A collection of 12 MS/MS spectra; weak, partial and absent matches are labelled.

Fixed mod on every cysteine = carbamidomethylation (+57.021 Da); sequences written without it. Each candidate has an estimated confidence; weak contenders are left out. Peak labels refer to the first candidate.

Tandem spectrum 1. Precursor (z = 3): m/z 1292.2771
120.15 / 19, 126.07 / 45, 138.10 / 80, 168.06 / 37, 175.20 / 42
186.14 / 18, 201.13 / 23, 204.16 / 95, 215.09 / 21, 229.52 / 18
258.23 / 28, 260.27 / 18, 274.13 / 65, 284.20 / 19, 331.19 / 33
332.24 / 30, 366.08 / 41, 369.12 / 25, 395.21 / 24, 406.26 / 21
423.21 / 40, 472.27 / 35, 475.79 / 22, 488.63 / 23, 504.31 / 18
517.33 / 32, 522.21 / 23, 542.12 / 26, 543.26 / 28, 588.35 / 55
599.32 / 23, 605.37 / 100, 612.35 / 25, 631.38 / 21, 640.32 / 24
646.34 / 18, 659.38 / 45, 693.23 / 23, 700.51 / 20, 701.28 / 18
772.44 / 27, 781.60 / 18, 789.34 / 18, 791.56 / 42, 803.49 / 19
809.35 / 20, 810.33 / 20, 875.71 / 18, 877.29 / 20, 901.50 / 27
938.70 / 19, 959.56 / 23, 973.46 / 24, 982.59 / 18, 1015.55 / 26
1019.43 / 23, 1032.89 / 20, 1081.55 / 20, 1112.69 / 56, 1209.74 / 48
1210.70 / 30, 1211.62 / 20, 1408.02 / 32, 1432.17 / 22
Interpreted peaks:
- 120.15: imm. F
- 175.20: y1
- 274.13: y2
- 331.19: y3
- 395.21: a3
- 423.21: b3
- 504.31: b4-H2O
- 517.33: y5
- 522.21: b4
- 588.35: y6
- 605.37: y12 2+
- 659.38: y7
- 772.44: y8
- 809.35: b7
- 901.50: y9
- 1015.55: y10
- 1019.43: b9
- 1112.69: y11
- 1209.74: y12
- 1210.70: y12 M+1
Top hit: VYCVEGTPINFSTATSLSDLTIES(+79.97)PPNELAAGEGVR - tentative; alternatively VYCVEGTPINFS(+79.97)TATSLSDLTIESPPNELAAGEGVR - speculative; alternatively VYCVEGTPINFSTATS(+79.97)LSDLTIESPPNELAAGEGVR - speculative; alternatively VYCVEGTPINFSTATSLSDLT(+79.97)IESPPNELAAGEGVR - speculative
Localization is not certain.
Observed mass: 3873.809 Da

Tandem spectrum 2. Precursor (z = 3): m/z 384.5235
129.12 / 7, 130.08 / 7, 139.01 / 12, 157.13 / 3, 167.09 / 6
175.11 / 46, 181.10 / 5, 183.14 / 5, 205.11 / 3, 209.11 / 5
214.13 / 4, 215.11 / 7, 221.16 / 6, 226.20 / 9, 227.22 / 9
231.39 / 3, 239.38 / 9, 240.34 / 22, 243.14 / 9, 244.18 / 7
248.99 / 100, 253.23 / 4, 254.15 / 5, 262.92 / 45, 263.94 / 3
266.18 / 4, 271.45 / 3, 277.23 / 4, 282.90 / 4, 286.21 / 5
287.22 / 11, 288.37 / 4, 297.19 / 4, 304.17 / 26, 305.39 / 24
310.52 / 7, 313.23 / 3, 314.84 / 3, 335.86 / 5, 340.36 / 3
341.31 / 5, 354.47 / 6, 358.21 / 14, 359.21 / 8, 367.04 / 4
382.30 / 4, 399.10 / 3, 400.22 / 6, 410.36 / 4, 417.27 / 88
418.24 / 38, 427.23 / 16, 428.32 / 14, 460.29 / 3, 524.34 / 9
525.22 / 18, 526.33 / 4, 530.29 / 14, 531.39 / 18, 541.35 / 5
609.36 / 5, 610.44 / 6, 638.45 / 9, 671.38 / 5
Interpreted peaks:
- 157.13: y1-H2O
- 175.11: y1
- 214.13: b4-H3PO4 2+
- 226.20: b2-H2O
- 262.92: b5-H3PO4 2+ or b4 2+
- 286.21: y2-H2O
- 287.22: y2-NH3
- 304.17: y2
- 358.21: b3
- 400.22: y3-NH3
- 417.27: y3
- 427.23: b4-H3PO4
- 525.22: b4
- 526.33: b4 M+1
- 530.29: y4
Top hit: SRNS(+79.97)PLLER - firm
Chemical formula: C44H79N16O18P; Matched intensity: 41%; Bonds covered: 6 of 8; Observed mass: 1150.549 Da

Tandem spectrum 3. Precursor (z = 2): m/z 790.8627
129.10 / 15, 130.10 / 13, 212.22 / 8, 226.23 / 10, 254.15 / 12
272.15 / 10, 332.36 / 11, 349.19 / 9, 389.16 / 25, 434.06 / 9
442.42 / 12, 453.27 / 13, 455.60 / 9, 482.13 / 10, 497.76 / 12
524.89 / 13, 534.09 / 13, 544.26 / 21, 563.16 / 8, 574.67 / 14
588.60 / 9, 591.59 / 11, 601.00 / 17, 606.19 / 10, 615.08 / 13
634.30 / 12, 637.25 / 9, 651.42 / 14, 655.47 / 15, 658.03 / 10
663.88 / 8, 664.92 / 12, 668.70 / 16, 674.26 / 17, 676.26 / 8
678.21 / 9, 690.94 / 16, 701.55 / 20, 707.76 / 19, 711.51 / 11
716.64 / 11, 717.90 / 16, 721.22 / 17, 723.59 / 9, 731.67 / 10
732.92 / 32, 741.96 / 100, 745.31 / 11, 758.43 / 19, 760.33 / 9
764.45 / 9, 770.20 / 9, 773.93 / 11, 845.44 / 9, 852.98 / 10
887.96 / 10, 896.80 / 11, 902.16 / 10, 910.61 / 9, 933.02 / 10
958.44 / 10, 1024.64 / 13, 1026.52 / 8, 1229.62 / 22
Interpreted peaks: no ion series assigned
Top hit: no reliable match
Observed mass: 1579.711 Da

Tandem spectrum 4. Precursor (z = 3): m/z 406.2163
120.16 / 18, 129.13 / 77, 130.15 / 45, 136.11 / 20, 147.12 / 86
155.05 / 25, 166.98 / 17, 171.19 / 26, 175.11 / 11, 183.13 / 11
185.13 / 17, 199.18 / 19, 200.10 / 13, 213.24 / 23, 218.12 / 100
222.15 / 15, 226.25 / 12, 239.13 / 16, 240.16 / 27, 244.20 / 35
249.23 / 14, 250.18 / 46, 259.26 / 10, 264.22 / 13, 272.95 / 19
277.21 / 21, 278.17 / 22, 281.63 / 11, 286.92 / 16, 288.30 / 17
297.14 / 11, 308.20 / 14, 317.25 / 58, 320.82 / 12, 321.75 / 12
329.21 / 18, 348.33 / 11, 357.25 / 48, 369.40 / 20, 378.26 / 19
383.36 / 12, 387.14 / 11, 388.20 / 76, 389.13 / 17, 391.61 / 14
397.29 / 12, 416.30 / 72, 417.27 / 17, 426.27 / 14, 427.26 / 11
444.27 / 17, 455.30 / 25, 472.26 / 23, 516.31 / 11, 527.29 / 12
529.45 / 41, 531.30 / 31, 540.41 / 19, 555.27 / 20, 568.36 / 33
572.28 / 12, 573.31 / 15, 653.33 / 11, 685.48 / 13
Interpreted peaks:
- 129.13: y1-H2O or b2 2+
- 136.11: imm. Y
- 147.12: y1
- 218.12: y2
- 239.13: b2-H2O
- 240.16: b2-NH3
- 317.25: y3
- 397.29: y7 2+
- 416.30: y4
- 417.27: y4 M+1
- 529.45: y5
Top hit: QKS(+79.97)YTLVVAK - fair; alternatively QKSYT(+79.97)LVVAK - speculative; alternatively QKSY(+79.97)TLVVAK - speculative
Localization is not certain.
Observed mass: 1215.627 Da

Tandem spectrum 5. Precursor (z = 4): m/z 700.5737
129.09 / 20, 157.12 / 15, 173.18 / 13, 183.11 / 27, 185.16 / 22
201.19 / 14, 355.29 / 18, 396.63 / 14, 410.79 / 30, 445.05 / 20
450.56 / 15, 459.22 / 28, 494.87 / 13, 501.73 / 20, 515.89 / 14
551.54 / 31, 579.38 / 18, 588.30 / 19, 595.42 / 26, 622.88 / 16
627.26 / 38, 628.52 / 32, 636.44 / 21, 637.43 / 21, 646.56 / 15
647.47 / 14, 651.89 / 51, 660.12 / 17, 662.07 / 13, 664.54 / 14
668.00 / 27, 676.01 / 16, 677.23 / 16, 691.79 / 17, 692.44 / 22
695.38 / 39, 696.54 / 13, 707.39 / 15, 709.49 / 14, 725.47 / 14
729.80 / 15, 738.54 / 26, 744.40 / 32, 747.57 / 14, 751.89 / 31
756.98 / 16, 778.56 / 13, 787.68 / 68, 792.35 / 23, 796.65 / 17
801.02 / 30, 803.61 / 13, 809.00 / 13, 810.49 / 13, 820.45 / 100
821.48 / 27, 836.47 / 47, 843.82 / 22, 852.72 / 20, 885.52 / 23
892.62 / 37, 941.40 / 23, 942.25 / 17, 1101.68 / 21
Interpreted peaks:
- 185.16: b2
- 410.79: b8 2+
- 459.22: b9 2+
- 515.89: b10 2+
- 551.54: b11 2+
- 579.38: b6
- 627.26: b18-H3PO4 3+
- 628.52: y15 3+
- 692.44: b7
- 725.47: y6-H3PO4
- 787.68: b22-H3PO4 3+
- 801.02: y13-H3PO4 2+
- 820.45: b8
- 821.48: b8 M+1
- 836.47: y14-H3PO4 2+
- 885.52: y14 2+
- 1101.68: b11 or b20-H3PO4 2+
Top hit: LAAGHELQPLAIVDQRPS(+79.97)S(+79.97)RASS(+79.97)R - speculative; alternatively LAAGHELQPLAIVDQRPS(+79.97)SRAS(+79.97)S(+79.97)R - speculative; alternatively LAAGHELQPLAIVDQRPSS(+79.97)RAS(+79.97)S(+79.97)R - speculative; alternatively LAAGHELQPLAIVDQRPS(+79.97)S(+79.97)RAS(+79.97)SR - speculative
Localization is not certain.
Observed mass: 2798.266 Da

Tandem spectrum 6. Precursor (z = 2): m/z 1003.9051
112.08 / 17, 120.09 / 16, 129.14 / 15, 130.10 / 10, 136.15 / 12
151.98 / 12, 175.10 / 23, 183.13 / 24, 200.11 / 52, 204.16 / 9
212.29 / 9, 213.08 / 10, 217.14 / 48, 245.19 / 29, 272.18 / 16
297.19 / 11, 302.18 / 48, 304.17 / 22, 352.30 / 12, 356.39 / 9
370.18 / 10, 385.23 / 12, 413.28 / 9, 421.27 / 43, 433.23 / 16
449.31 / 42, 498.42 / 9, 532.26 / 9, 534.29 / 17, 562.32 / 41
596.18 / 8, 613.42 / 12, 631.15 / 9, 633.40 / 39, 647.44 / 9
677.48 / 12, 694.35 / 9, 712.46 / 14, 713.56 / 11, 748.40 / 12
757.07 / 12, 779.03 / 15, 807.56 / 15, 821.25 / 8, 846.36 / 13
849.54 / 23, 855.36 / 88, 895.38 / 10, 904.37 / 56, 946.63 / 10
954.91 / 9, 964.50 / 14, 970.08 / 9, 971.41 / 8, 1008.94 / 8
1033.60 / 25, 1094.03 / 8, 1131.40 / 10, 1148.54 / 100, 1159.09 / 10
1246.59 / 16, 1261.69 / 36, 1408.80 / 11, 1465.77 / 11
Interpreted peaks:
- 120.09: imm. F
- 175.10: y1
- 183.13: b2-NH3
- 200.11: b2
- 297.19: b3
- 304.17: y2
- 433.23: y3
- 562.32: y4
- 633.40: y5
- 748.40: y6
- 849.54: y7
- 855.36: y15-H3PO4 2+
- 904.37: y15 2+
- 954.91: prec-H3PO4 2+
- 964.50: y8
- 1033.60: y9-H3PO4
- 1131.40: y9
- 1148.54: y10-H3PO4
- 1246.59: y10
- 1261.69: y11-H3PO4
- 1408.80: y12-H3PO4
- 1465.77: y13-H3PO4
Top hit: AQPFGFIDS(+79.97)DTDAEEER - firm
Chemical formula: C82H120N21O36P; Matched intensity: 51%; Bonds covered: 12 of 16; Observed mass: 2005.796 Da

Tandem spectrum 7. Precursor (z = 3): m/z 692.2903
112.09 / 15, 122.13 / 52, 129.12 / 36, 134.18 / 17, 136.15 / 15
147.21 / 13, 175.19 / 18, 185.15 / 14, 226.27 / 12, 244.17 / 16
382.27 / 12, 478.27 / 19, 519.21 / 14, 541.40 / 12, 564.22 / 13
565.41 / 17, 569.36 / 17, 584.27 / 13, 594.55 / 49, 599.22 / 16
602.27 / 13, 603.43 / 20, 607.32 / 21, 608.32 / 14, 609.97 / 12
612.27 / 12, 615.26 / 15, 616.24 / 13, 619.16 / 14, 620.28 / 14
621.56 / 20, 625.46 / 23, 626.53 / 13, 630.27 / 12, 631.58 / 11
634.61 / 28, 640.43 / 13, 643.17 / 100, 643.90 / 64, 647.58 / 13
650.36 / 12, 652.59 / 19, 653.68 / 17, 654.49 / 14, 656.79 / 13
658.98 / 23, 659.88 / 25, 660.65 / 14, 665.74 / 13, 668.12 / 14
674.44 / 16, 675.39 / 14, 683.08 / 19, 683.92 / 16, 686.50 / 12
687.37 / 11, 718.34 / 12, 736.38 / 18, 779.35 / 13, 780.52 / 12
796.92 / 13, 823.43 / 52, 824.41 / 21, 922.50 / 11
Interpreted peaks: no ion series assigned
Top hit: no peptide assigned
Observed mass: 2073.849 Da

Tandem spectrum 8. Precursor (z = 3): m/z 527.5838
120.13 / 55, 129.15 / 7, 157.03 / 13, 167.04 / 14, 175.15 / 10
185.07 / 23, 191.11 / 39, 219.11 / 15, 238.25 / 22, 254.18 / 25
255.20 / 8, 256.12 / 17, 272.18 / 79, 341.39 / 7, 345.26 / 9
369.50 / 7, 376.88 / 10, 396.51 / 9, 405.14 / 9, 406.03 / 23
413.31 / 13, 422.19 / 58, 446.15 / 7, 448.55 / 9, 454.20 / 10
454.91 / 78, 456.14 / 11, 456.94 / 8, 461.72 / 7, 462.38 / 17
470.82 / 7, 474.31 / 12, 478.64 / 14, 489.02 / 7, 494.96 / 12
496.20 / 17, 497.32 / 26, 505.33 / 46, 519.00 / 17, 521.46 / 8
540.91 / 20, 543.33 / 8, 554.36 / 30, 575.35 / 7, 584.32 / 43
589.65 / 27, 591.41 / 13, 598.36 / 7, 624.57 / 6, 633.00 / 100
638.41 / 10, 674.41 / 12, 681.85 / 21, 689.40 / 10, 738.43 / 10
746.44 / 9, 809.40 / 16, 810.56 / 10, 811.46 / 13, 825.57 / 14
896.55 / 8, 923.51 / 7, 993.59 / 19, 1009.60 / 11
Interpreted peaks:
- 120.13: imm. F
- 157.03: y1-H2O
- 175.15: y1
- 191.11: a2
- 219.11: b2
- 254.18: y2-H2O
- 272.18: y2
- 341.39: y3-H3PO4
- 345.26: y5 2+
- 413.31: y7-H3PO4 2+
- 454.20: y4-H3PO4
- 454.91: y12 3+
- 462.38: y7 2+
- 474.31: b5
- 494.96: prec-H3PO4 3+
- 505.33: y9-H3PO4 2+ or y8 2+
- 540.91: y10-H3PO4 2+
- 543.33: a6
- 554.36: y9 2+
- 584.32: y11-H3PO4 2+
- 589.65: y10 2+
- 591.41: y5-H3PO4
- 633.00: y12-H3PO4 2+ or y11 2+
- 681.85: y12 2+
- 689.40: y5
- 809.40: y6-NH3
- 810.56: y6-NH3 M+1
- 923.51: y7
- 1009.60: y9-H3PO4
Top hit: FAPSAPSPHHIS(+79.97)PR - firm
Chemical formula: C68H102N21O21P; Matched intensity: 62%; Bonds covered: 7 of 13; Observed mass: 1579.730 Da

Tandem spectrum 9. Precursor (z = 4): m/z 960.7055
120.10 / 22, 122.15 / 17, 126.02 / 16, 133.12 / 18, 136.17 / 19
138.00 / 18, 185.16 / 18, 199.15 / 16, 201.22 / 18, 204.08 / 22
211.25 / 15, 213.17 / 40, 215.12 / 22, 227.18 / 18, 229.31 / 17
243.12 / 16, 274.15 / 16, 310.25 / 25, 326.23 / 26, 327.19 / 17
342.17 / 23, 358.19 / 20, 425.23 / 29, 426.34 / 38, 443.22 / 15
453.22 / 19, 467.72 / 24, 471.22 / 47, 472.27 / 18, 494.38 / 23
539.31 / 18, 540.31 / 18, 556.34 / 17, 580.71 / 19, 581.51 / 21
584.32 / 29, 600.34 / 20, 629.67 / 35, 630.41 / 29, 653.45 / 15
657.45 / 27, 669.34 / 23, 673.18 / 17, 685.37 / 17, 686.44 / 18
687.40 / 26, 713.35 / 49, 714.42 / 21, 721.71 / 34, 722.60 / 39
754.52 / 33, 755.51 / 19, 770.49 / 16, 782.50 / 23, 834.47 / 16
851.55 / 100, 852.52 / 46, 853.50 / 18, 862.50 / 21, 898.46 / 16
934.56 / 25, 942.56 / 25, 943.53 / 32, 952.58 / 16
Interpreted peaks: no ion series assigned
Top hit: unassigned
Observed mass: 3838.793 Da

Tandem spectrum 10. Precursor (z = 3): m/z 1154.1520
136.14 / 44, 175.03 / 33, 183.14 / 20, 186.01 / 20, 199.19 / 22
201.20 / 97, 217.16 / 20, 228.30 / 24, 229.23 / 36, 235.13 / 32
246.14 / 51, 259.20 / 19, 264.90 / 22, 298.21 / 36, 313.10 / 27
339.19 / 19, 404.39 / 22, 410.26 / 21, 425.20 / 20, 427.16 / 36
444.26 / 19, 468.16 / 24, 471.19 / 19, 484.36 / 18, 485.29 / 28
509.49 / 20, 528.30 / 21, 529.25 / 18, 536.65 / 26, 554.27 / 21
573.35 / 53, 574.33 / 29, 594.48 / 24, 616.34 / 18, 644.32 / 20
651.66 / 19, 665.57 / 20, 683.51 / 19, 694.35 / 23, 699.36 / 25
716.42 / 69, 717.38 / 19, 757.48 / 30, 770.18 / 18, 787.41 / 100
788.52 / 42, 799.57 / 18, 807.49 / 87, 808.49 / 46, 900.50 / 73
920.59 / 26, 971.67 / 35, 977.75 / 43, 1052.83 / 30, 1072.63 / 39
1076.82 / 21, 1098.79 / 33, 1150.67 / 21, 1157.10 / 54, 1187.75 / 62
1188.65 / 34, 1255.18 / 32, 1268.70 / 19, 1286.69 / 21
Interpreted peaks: no ion series assigned
Top hit: unknown
Observed mass: 3459.434 Da

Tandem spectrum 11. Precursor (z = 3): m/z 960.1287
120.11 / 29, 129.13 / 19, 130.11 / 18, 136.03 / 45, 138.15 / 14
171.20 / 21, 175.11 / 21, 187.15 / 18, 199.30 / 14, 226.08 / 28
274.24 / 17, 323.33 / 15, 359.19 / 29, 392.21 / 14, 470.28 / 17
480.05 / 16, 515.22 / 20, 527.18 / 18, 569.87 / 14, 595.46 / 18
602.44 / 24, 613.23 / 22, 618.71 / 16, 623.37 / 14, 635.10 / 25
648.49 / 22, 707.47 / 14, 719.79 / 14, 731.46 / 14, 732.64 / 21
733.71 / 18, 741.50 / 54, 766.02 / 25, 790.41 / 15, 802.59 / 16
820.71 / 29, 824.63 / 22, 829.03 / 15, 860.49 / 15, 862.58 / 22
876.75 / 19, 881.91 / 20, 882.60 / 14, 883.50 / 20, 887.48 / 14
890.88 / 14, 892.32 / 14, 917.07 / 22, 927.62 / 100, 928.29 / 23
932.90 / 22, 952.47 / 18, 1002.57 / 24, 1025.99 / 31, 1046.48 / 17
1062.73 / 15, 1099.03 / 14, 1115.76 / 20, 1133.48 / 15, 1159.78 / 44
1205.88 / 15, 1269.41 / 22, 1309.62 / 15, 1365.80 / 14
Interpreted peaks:
- 120.11: imm. F
- 175.11: y1
- 226.08: b2-H2O
- 359.19: b3 or y3
- 602.44: y6
- 731.46: b6
- 732.64: y14-H2O 2+
- 741.50: y14 2+
- 824.63: y16-H3PO4 2+
- 860.49: b14 2+
- 862.58: y8
- 917.07: y17 2+
- 927.62: prec-H3PO4 3+
- 1025.99: y19-H3PO4 2+
- 1046.48: b8
- 1062.73: y10
- 1133.48: b9
- 1159.78: y11
- 1269.41: y23-H3PO4 2+
Top hit: DKDDQEWESPS(+79.97)PPKPTVFISGVIAR - good; alternatively DKDDQEWES(+79.97)PSPPKPTVFISGVIAR - speculative
Localization is not certain.
Chemical formula: C125H193N32O44P; Matched intensity: 40%; Bonds covered: 9 of 24; Observed mass: 2877.364 Da

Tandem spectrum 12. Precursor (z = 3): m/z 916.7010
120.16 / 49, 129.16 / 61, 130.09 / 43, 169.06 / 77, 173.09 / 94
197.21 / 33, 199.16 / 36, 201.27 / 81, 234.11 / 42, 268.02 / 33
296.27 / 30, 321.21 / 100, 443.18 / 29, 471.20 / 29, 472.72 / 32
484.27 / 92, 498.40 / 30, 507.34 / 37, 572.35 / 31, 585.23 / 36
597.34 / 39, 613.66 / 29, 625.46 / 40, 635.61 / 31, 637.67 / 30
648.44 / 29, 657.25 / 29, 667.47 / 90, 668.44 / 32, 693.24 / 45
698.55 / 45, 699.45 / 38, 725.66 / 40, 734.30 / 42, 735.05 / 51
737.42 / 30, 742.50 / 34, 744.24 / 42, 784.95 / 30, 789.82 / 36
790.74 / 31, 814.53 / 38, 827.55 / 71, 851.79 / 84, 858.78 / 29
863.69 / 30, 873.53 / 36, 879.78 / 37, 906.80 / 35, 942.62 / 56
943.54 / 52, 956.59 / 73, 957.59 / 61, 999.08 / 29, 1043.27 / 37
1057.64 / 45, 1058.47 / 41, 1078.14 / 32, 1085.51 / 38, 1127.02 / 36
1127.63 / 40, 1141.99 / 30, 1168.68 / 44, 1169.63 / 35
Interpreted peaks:
- 120.16: imm. F
- 201.27: b2
- 296.27: b3-H2O
- 321.21: y3
- 484.27: y4
- 597.34: y5
- 635.61: b11-H3PO4 2+
- 667.47: b6
- 668.44: b6 M+1
- 698.55: y6
- 814.53: b7
- 827.55: y7
- 942.62: b8
- 956.59: y8
- 1057.64: b9
- 1085.51: y9
- 1168.68: y10-H3PO4 or b10-H2O
Top hit: SLLSHEFQDET(+79.97)DT(+79.97)EEETLYSSK - good
Chemical formula: C110H168N26O52P2; Matched intensity: 34%; Bonds covered: 12 of 21; Observed mass: 2747.081 Da

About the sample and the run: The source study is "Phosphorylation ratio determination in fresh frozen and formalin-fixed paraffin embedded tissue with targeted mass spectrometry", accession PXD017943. Source organism: Homo sapiens. Recorded on Orbitrap Fusion Lumos. Fragments were measured at unit resolution, so match them within 0.5 m/z.